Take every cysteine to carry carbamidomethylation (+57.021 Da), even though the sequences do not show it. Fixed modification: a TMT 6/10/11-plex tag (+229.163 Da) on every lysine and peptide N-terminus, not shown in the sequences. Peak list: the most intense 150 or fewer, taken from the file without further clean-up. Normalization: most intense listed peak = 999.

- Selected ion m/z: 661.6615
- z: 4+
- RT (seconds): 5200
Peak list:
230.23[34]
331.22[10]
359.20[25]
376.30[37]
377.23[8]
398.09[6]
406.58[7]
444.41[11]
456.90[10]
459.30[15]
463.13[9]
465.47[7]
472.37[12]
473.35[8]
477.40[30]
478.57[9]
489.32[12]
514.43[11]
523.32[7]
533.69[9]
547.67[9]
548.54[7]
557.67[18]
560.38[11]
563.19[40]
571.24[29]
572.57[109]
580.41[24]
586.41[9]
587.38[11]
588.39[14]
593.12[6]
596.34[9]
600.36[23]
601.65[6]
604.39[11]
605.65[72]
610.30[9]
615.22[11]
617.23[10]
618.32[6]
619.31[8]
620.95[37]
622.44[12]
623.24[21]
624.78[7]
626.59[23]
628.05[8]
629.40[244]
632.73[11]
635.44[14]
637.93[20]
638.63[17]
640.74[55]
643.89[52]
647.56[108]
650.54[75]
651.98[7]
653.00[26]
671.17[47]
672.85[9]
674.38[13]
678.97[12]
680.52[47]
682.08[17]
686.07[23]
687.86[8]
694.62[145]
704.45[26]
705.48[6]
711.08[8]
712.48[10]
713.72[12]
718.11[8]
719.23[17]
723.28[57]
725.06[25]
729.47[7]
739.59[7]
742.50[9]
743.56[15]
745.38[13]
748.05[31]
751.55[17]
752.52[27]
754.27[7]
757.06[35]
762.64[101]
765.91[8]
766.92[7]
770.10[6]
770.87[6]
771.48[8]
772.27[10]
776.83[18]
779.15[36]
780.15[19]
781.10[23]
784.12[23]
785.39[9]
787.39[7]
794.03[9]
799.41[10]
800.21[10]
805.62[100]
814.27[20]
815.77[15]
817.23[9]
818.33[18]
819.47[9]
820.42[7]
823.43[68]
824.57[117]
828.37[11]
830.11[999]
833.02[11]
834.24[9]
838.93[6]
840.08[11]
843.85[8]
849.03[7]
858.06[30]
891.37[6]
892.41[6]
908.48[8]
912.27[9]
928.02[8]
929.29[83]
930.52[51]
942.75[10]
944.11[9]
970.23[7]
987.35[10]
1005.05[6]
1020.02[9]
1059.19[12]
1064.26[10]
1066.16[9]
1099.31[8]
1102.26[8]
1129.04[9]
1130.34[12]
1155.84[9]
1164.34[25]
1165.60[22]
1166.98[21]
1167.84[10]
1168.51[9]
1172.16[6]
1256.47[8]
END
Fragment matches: 694.62 -> y(8)²⁺, 572.57 -> b(9)³⁺, 647.56 -> b(11)³⁺, 762.64 -> y(14)³⁺, 929.29 -> y(6), 643.89 -> y(7)²⁺, 671.17 -> b(4), 376.30 -> y(1), 477.40 -> y(2), 858.06 -> b(9)²⁺, 571.24 -> b(6)²⁺, 704.45 -> y(4), 600.36 -> b(3), 478.57 -> y(2) isotope, 377.23 -> y(1) isotope, 705.48 -> y(4) isotope
Candidate: EIQALKDTKPQVQTK - 99%
PTMs: only the fixed ones | Mass error: +1.0 ppm | Intensity explained: 20% | Cleavages seen: 10 of 14 | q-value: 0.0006 | Protein: Periplakin (PPL, O60437) | Taxon: Homo sapiens | Neutral mass: 2642.617 Da | Stretches of unproven order: I2-Q3, L5-K6, P10-Q11, V12-Q13

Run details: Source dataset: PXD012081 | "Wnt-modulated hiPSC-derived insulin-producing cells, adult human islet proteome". Sample origin: Homo sapiens. Experimental condition: run type: fraction series; material: hiPSC-derived pancreatic endocrine cells and adult pancreatic islets (mixed in TMT pool); extract: basic pH reversed-phase peptide fraction. Protease for the digest: trypsin. Fragmentation: CID; instrument: Orbitrap Fusion. MS2 resolution: low (0.5 m/z tolerance).